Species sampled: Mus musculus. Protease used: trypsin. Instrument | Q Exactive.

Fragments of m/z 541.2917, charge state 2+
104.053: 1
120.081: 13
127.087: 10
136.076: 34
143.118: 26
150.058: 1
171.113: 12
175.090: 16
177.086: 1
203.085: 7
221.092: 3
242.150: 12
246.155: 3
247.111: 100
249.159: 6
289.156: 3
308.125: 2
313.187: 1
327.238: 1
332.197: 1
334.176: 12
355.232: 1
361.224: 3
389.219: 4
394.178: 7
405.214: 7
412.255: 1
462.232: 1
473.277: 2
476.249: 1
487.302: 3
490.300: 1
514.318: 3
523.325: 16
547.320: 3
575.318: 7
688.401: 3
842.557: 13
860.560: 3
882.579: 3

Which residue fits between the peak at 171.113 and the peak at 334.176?
The step is 163.063; tyrosine (Y) has residue mass 163.063 and matches it.

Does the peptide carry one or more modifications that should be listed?
No modifications to list.

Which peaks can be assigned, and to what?
mz,ion
104.053,M immonium
120.081,F immonium
136.076,Y immonium
143.118,a2
150.058,y1
171.113,b2
242.150,int(IGA)
247.111,y2
332.197,int(ALF)
334.176,b3
355.232,int(IGAL)
389.219,int(GALF)
394.178,y3
405.214,int(YIGA)
547.320,a6
575.318,b6
688.401,b7

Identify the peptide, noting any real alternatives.
AVYIGALFPM
Conf.: 99%

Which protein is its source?
Gamma-aminobutyric acid type B receptor subunit 1 (Gabbr1, Q9WV18), residues 168 to 177.

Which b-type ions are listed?
b2, b3, b6 and b7.

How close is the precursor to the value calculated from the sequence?
theoretical_mz=541.2912; error=+1.0 ppm.